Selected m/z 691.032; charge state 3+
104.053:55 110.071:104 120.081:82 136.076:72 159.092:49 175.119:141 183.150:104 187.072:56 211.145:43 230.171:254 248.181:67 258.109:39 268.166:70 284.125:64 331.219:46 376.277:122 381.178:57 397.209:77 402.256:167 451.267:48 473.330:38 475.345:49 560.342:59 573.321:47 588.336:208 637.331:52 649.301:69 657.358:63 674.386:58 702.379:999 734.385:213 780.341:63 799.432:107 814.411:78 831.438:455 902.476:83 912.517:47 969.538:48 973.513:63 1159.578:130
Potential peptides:
  [TMT6plex]-TAWNPLGEAAPPGELYR	firm
Modified residues: a TMT 6/10/11-plex tag on the N-terminus
Calculated mass: 2070.0737 Da
Share of listed intensity explained: 84%
Cleavages seen: 14 of 16
Species: Homo sapiens
Observed mass: 2070.074 Da
Assignments: 702.379 [b4], 831.438 [y7], 230.171 [intact tag], 734.385 [y6], 588.336 [b3], 402.256 [b2], 175.119 [y1], 1159.578 [y11], 799.432 [b5], 183.150 [int PL-28], 902.476 [y8], 814.411 [y7-17], 397.209 [int PLGE], 136.076 [immonium Y], 268.166 [int PLG], 284.125 [int PGE], 973.513 [y9], 560.342 [a3], 674.386 [a4], 381.178 [int PPGE], 187.072 [int GE], 637.331 [y5], 159.092 [immonium W], 451.267 [y3], 969.538 [b7], 912.517 [b6], 331.219 [b1], 211.145 [int PL], 258.109 [int GEA]

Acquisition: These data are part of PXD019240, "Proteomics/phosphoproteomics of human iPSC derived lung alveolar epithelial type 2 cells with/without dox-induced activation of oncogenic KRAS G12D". The sample comes from Homo sapiens. Recorded for this sample: strain: iPSC line with NKX2-1 GFP and SFTPC tdTomato reporters; material: iPSC-derived alveolar epithelial type 2 cells; genotype: doxycycline-inducible KRAS G12D in AAVS1; extract: whole proteome; tmt mix: doxycycline vs vehicle. For digestion, trypsin was used. The instrument in this experiment was Q Exactive HF-X. Fragments with a clear isotope pattern were recalculated as singly charged ions.